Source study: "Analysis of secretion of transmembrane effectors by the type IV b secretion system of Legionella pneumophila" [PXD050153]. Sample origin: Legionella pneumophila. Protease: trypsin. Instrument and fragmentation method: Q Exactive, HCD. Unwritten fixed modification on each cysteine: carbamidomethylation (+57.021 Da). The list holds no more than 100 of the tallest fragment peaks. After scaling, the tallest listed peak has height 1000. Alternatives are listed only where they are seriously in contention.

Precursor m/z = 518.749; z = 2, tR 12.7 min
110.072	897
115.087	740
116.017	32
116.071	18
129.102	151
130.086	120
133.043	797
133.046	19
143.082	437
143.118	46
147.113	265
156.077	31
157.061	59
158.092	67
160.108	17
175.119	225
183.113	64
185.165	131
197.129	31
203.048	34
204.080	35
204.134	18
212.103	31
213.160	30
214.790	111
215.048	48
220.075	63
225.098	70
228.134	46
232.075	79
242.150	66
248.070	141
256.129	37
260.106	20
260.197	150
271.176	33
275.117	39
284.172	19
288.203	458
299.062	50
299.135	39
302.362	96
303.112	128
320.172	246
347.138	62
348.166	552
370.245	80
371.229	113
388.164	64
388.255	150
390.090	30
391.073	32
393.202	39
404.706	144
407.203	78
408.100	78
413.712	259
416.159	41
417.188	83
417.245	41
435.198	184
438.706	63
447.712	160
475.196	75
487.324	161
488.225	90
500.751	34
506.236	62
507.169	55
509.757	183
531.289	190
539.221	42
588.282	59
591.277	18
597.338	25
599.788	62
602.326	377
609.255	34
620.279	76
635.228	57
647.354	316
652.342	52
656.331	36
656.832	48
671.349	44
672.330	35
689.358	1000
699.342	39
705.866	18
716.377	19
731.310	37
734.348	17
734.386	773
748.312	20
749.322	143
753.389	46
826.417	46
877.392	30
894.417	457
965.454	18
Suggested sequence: AACSCVQLK
Assignment confidence: confident
Competing matches: none close
Elemental formula: C41H73N13O14S2; Monoisotopic mass: 1035.4841 Da; Matched intensity: 42%; Precursor neutral mass: 1035.483 Da
Explained peaks:
* 115.087 = a(2)
* 129.102 = y(1)-H2O
* 130.086 = y(1)-NH3
* 133.043 = Imm-C(cam)
* 143.082 = b(2)
* 147.113 = y(1)
* 260.197 = y(2)
* 275.117 = a(3)
* 303.112 = b(3)
* 347.138 = internal SCV
* 370.245 = y(3)-H2O
* 371.229 = y(3)-NH3
* 388.164 = internal CVQ
* 388.255 = y(3)
* 390.090 = internal CSC-H2O
* 408.100 = internal CSC
* 438.706 = y(7)-H2O^2
* 447.712 = y(7)^2
* 475.196 = internal SCVQ
* 487.324 = y(4)
* 507.169 = internal CSCV
* 647.354 = y(5)
* 716.377 = y(6)-H2O
* 734.386 = y(6)
* 877.392 = y(7)-NH3
* 894.417 = y(7)
* 965.454 = y(8)